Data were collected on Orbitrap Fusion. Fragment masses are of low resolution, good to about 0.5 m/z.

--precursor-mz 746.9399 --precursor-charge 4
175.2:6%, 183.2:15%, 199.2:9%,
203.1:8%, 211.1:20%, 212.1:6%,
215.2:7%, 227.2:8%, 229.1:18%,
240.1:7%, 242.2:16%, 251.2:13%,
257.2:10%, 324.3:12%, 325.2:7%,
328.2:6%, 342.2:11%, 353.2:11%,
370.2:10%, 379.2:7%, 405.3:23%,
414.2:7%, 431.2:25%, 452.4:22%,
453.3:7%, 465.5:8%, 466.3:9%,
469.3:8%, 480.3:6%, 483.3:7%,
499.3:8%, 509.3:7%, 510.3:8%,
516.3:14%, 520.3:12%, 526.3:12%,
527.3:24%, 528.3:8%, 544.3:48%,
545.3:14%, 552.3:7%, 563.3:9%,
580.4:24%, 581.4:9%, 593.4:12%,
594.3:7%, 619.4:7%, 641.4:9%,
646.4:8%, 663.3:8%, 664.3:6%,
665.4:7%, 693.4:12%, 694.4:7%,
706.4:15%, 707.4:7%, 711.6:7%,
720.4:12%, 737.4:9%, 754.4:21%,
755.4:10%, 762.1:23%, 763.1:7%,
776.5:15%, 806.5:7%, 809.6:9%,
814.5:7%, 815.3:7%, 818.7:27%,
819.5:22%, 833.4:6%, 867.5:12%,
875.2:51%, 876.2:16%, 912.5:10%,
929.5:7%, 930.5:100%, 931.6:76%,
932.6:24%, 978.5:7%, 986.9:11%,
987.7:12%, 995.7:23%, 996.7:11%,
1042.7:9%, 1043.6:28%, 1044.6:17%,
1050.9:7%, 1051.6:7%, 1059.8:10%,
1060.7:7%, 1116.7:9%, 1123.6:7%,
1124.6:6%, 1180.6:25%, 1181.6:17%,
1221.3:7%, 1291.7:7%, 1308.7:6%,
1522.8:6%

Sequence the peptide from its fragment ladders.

Precursor neutral mass is 2983.730 Da (m/z 746.9399, charge state 4+).

For the y series, read from the C-terminus and start from water plus a proton (19.018):
y 405.3: +386.3 = an unresolved gap
y 520.3: +115.0 = D
y 619.4: +99.1 = V
y 720.4: +101.0 = T
y 833.4: +113.0 = L/I
y 930.5: +97.1 = P
y 1043.6: +113.1 = L/I
y 1180.6: +137.0 = H
y 1308.7: +128.1 = K/Q
y 1522.8: +214.1 = a gap consistent with D + V, or L/I + T
Remaining mass between the last y ion and MH+: 1461.9 = an unresolved gap

The b ions, taken from the N-terminus, build up from a proton (1.007):
b2 203.1: +202.1 = a gap consistent with A + M, or D + S, or T + T
b4 431.2: +228.1 = a gap consistent with D + L/I, or E + V, or M + P, or N + N
b5 544.3: +113.1 = L/I
b6 641.4: +97.1 = P
b7 754.4: +113.0 = L/I
b8 867.5: +113.1 = L/I
b10 1123.6: +256.1 = a gap consistent with K/Q + K/Q

The complement of y 1522.8 lies 339.3 from b 1123.6: an unresolved gap

So far the sequence reads [gap 202.1][gap 228.1]LPLL[gap 256.1][gap 339.3][gap 214.1](K/Q)HLPLTVD[gap 386.3], with masses in place of the unread parts. Mass does not tell L from I, so L stands for either.

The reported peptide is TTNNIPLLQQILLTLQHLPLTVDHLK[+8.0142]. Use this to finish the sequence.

202.1: TT, 202.095 by calculation
228.1: NN, 228.086 by calculation
256.1: QQ, 256.117 by calculation
339.3: ILL, 339.252 by calculation
214.1: TL, 214.132 by calculation
386.3: HLK[+8.0142], 386.252 by calculation
The peptide's calculated mass is 2983.731 Da.

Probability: 0.99
Ion assignments:
a2: 175.2
b2: 203.1
y2-NH3: 251.2
y3: 405.3
b4-NH3: 414.2
b4: 431.2
a5: 516.3
y4: 520.3
b5-H2O: 526.3
b5-NH3: 527.3
b5-NH3 13C: 528.3
b5: 544.3
b5 13C: 545.3
y5: 619.4
b6: 641.4
y12 2+: 711.6
y6: 720.4
b7-NH3: 737.4
b7: 754.4
b7 13C: 755.4
y13 2+: 762.1
y14 2+: 818.7
y7: 833.4
b8: 867.5
y15 2+: 875.2
y8-H2O: 912.5
y8: 930.5
b9-NH3: 978.5
y17 2+: 995.7
y9: 1043.6
y9 13C: 1044.6
y18 2+: 1059.8
b10: 1123.6
b10 13C: 1124.6
y10: 1180.6
y10 13C: 1181.6
y21 2+: 1221.3
y11-NH3: 1291.7
y11: 1308.7
y13: 1522.8